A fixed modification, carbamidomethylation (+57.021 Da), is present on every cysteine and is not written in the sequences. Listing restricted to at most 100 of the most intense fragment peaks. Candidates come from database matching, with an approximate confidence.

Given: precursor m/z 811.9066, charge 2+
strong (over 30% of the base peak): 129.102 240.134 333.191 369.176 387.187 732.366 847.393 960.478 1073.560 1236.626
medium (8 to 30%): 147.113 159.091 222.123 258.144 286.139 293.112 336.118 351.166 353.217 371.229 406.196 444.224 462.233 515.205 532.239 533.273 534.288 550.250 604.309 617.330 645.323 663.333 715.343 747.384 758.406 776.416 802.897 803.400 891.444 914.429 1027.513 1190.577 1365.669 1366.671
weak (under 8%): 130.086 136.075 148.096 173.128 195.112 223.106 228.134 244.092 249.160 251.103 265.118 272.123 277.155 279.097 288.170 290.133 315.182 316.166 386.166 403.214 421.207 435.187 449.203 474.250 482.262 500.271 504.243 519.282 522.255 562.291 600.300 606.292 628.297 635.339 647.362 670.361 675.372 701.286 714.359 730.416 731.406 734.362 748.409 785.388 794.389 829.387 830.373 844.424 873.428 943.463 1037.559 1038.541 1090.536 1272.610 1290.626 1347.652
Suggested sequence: EKEYLLN(+0.98)QAAEWK
Reliability: high
Molecular formula: C74H111N17O24; Precursor mass error: -0.1 ppm; Matched intensity: 77%; Bond coverage: 12 of 12; Protein: Beta-taxilin (TXLNB, Q8N3L3); Protein positions: 331-343; Protein's organism: Homo sapiens
Assigned peaks: y1-H2O = 129.102, y1-NH3 = 130.086, Y immonium = 136.075, y1 = 147.113, W immonium = 159.091, b2-H2O = 240.134, int. N(+0.98)Q = 244.092, int. YL-CO = 249.160, b2 = 258.144, int. EY-CO = 265.118, int. AAE = 272.123, int. YL = 277.155, int. EY = 293.112, y2-H2O = 315.182, y2-NH3 = 316.166, y2 = 333.191, b3-H2O = 369.176, int. N(+0.98)QAA = 386.166, b3 = 387.187, int. EYL = 406.196, int. KEY = 421.207, y3-H2O = 444.224, y3 = 462.233, int. EYLL = 519.282, a4 = 522.255, b4-H2O = 532.239, y4 = 533.273, int. KEYL = 534.288, b4 = 550.250, y5 = 604.309, a5 = 635.339, b5-H2O = 645.323, b5 = 663.333, y6-H2O = 714.359, y6-NH3 = 715.343, y6 = 732.366, y12++ = 747.384, b6-H2O = 758.406, b6 = 776.416, parent-H2O++ = 802.897, parent-H2O++ isotope = 803.400, y7-H2O = 829.387, y7-NH3 = 830.373, y7 = 847.393, b7-H2O = 873.428, b7 = 891.444, y8 = 960.478, y9 = 1073.560, b9 = 1090.536, y10 = 1236.626, b11-H2O = 1272.610, b11 = 1290.626, y11-H2O = 1347.652, y11 = 1365.669, y11 isotope = 1366.671

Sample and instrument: Species of origin: Homo sapiens. Protease used: trypsin. Which fragmentation method? HCD.